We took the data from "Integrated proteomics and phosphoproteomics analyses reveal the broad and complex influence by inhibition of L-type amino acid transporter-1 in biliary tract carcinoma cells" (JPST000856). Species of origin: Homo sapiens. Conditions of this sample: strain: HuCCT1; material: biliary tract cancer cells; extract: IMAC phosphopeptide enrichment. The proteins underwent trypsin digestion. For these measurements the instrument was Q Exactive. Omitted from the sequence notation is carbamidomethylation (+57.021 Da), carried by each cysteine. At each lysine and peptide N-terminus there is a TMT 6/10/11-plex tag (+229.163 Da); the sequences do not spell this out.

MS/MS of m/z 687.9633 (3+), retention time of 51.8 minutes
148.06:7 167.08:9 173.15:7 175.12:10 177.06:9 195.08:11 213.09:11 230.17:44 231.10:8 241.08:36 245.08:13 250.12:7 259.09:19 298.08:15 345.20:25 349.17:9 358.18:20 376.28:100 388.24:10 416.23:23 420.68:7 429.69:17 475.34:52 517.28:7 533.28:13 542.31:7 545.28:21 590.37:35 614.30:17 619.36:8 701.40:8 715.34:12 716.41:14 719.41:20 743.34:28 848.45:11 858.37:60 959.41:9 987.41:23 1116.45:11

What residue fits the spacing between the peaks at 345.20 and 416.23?
The separation is 71.03, consistent with alanine (A) at residue mass 71.04.

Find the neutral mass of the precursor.
The value is 2060.868 Da, the product of (m/z − 1.00728) and 3.

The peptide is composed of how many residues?
13 residues in total.

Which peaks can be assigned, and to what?
tag ion at 230.17, int. EE-CO at 231.10, int. EE-H2O at 241.08, int. ED at 245.08, int. EE at 259.09, b1 at 345.20, y1 at 376.28, a2 at 388.24, b2 at 416.23, y2 at 475.34, a3 at 517.28, b3 at 545.28, y3 at 590.37, b4-H3PO4 at 614.30, y4-H2O at 701.40, y4 at 719.41, b5-H3PO4 at 743.34, y5 at 848.45, b6-H3PO4 at 858.37, b7-H3PO4 at 987.41, b8-H3PO4 at 1116.45

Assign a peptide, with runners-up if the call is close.
DAES[Phospho]EDEEEEDVK (99%)

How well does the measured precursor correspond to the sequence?
From the calculated m/z, 687.9645, an error of -1.7 ppm follows.

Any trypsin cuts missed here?
No missed sites.